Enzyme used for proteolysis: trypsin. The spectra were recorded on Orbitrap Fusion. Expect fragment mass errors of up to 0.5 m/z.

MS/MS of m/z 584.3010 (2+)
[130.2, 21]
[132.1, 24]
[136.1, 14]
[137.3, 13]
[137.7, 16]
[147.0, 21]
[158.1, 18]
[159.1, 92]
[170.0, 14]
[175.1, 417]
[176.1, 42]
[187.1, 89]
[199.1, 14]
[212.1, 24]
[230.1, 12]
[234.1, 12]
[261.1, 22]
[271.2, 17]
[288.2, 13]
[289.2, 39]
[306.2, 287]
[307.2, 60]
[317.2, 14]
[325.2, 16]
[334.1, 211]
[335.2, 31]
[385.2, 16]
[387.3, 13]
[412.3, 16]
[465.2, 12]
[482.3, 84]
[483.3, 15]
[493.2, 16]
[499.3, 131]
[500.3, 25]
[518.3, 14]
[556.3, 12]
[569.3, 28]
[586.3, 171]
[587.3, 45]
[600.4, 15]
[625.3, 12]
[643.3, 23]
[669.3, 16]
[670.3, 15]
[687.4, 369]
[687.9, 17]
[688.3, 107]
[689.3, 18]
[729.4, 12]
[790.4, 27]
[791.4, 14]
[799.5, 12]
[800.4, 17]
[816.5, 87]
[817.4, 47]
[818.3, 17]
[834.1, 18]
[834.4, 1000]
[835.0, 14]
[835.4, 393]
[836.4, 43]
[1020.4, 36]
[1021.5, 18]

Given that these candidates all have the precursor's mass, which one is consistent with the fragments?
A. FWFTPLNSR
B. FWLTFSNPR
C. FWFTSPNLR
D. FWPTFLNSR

Answer: C
The number of matched b and y ions is 6 for A, 4 for B, 9 for C and 4 for D.

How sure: very high
Labelled peaks: imm. W 159.1; y1 175.1; a2 306.2; b2 334.1; y4-NH3 482.3; y4-NH3 iso1 483.3; y4 499.3; y4 iso1 500.3; y5-NH3 569.3; y5 586.3; y5 iso1 587.3; y6 687.4; y7-H2O 816.5; y7 834.4; y8 1020.4; y8 iso1 1021.5